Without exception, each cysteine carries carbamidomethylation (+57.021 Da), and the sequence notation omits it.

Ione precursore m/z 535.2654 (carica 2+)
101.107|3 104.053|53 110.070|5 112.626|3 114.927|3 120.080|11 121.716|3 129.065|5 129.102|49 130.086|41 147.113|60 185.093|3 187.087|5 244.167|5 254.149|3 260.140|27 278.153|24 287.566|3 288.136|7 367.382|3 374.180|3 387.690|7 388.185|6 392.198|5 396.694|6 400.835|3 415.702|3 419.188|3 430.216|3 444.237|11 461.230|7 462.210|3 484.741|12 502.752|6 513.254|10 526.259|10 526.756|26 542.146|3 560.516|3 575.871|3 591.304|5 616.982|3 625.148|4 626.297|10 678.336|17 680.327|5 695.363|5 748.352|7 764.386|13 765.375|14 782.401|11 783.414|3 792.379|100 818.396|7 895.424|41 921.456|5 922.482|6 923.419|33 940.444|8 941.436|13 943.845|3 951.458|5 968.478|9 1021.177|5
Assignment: TWRFSNMK
Conf.: 99%
Modified residues: none; Elemental formula: C48H72N14O12S; Calculated monoisotopic mass: 1068.5175 Da; Bonds covered: 7 of 7; Species: Homo sapiens; Precursor neutral mass: 1068.516 Da; Stretches of unproven order: none
Matched peaks:
- 101.107: immonium K
- 104.053: immonium M
- 120.080: immonium F
- 129.102: y1-H2O
- 130.086: y1-NH3
- 147.113: y1
- 260.140: a2
- 278.153: y2
- 288.136: b2
- 387.690: b6-H2O++
- 392.198: y3
- 396.694: b6++
- 444.237: b3
- 462.210: b7++
- 484.741: y7++
- 526.259: p-H2O++
- 526.756: p-NH3++
- 591.304: b4
- 626.297: y5
- 678.336: b5
- 764.386: y6-H2O
- 765.375: y6-NH3
- 782.401: y6
- 792.379: b6
- 895.424: a7
- 923.419: b7
- 951.458: y7-NH3
- 968.478: y7

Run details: The sample material stems from Homo sapiens. Protein digestion was performed with trypsin. Fragmentation method: HCD.